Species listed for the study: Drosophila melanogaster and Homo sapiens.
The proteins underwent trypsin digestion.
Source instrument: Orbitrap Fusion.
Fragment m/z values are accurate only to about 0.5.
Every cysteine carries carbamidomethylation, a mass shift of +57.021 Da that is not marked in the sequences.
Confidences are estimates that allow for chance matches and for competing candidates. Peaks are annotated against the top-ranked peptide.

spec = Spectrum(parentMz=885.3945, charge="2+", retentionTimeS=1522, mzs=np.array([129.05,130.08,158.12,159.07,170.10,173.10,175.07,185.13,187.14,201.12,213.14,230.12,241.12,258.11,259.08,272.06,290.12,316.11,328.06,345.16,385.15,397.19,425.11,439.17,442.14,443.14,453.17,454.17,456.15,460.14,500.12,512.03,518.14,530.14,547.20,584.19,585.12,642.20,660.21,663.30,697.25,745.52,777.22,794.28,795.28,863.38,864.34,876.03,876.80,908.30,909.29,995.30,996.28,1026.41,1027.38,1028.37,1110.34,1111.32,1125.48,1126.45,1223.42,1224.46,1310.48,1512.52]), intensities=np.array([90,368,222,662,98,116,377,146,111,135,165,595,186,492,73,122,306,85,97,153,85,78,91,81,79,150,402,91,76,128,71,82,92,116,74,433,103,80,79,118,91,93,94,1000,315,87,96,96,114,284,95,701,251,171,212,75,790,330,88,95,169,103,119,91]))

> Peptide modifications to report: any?
No, there is none to report.

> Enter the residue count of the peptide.
15 residues.

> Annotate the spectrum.
158.12 y_1-NH3+, 175.07 y_1+, 230.12 a_2+, 258.11 b_2+, 272.06 y_2-H2O+, 290.12 y_2+, 328.06 b_3-NH3+, 345.16 b_3+, 442.14 b_4-H2O+, 443.14 b_4-NH3+, 453.17 y_3+, 454.17 y_3+ isotope, 460.14 b_4+, 530.14 b_5-NH3+, 547.20 b_5+, 584.19 y_4+, 585.12 y_4+ isotope, 642.20 b_6-H2O+, 660.21 b_6+, 697.25 y_5+, 777.22 y_6-NH3+, 794.28 y_6+, 795.28 y_6+ isotope, 908.30 y_7+, 909.29 y_7+ isotope, 995.30 y_8+, 996.28 y_8+ isotope, 1110.34 y_9+, 1111.32 y_9+ isotope, 1223.42 y_10+, 1224.46 y_10+ isotope, 1310.48 y_11+, 1512.52 y_13+

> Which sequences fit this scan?
1) WASDSLDSNPIMYDR, very high

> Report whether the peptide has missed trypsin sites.
Missed cleavages: none.

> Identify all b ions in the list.
b2, b3, b4, b5 and b6.

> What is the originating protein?
THO complex protein 7 (thoc7, Q8IRJ8, Drosophila melanogaster), residues 54 to 68.